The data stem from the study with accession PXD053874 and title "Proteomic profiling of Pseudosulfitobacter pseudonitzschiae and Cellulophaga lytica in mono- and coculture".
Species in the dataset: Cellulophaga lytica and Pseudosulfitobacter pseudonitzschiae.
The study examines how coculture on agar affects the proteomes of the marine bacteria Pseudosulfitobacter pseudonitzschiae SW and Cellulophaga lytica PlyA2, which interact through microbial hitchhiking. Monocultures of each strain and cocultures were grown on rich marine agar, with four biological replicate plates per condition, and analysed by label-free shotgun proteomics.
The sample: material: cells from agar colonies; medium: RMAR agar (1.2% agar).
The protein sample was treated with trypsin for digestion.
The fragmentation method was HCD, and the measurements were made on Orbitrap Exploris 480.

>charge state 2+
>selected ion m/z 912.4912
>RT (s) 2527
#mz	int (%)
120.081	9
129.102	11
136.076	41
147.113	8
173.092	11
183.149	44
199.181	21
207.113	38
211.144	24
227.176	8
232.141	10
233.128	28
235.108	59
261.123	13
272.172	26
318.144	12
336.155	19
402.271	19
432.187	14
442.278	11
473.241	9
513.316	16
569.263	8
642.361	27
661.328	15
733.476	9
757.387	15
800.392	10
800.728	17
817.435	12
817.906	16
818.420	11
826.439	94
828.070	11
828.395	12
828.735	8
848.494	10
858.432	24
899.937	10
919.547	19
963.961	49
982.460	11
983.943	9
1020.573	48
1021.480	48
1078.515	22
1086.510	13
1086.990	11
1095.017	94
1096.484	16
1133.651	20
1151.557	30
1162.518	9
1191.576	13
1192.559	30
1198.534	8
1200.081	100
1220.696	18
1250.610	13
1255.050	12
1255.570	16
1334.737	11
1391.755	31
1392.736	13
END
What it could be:
- ATPYGNSLTADFAIAALK	0.90
Formula: C83H130N20O26 | Explained intensity: 26% | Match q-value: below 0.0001 | From protein: Type I phosphodiesterase/nucleotide pyrophosphatase (Celly_2080, F0REC6) | Residues: 285-302 | Order not shown by the fragments: A1-T2, P3-Y4, T9-A10, D11-I14, A15-L17
Ions assigned: imm F (120.081) | y1-H2O (129.102) | imm Y (136.076) | y1 (147.113) | b2 (173.092) | internal-PYG (318.144) | y4 (402.271) | internal-PYGN (432.187) | y16-H2O²⁺ (817.435) | y16²⁺ (826.439) | y8 (848.494) | y10 (1020.573) | y11 (1133.651) | y12 (1220.696) | y13 (1334.737) | y14 (1391.755)